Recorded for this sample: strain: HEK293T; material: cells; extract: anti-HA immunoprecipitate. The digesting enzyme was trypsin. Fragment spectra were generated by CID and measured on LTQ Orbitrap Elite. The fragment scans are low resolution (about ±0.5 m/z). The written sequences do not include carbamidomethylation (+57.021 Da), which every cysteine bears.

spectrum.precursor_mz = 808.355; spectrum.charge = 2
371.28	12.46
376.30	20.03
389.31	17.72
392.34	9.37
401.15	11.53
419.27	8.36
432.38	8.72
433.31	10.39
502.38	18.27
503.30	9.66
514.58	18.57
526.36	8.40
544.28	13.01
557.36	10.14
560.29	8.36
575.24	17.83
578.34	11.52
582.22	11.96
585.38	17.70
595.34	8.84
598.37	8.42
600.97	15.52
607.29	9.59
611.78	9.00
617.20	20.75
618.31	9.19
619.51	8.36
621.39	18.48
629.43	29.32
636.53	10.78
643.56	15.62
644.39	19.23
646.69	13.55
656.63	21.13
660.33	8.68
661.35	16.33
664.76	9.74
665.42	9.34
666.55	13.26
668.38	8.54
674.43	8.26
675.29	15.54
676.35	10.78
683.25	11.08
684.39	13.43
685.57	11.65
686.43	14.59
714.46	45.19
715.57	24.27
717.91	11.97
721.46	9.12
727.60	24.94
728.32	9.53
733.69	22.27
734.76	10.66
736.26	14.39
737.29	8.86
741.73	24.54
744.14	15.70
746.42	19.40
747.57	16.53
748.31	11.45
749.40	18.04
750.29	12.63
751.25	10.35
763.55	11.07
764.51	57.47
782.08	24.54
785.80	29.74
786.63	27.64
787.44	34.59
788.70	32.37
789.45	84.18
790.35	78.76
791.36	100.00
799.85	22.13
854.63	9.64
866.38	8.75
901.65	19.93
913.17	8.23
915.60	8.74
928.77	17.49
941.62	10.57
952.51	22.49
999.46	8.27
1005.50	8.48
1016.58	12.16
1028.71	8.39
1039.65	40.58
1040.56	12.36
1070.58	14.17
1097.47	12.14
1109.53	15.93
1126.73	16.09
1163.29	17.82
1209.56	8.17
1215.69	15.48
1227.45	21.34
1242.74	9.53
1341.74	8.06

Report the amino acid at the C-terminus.
Arginine, symbol R.

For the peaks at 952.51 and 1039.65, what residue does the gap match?
The match is serine (S): gap 87.14, residue mass 87.03.

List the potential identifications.
VM[Oxidation]ENSSGT[Phospho]PDILTR
Certainty: 95%
Alternatives: none

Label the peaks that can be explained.
376.30 = b3 | 389.31 = y3 | 502.38 = y4 | 560.29 = b5-NH3 | 714.46 = y6 | 715.57 = y6 13C | 721.46 = b7 | 854.63 = y8-H3PO4 | 941.62 = y9-H3PO4 | 952.51 = y8 | 999.46 = b9 | 1016.58 = b10-H3PO4 | 1028.71 = y10-H3PO4 | 1039.65 = y9 | 1040.56 = y9 13C | 1126.73 = y10 | 1209.56 = b11-H2O | 1227.45 = b11 | 1242.74 = b12-H3PO4

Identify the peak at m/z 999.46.
The signal at m/z 999.46 corresponds to b9, namely the first 9 residues (VMENSSGTP), charge 1+.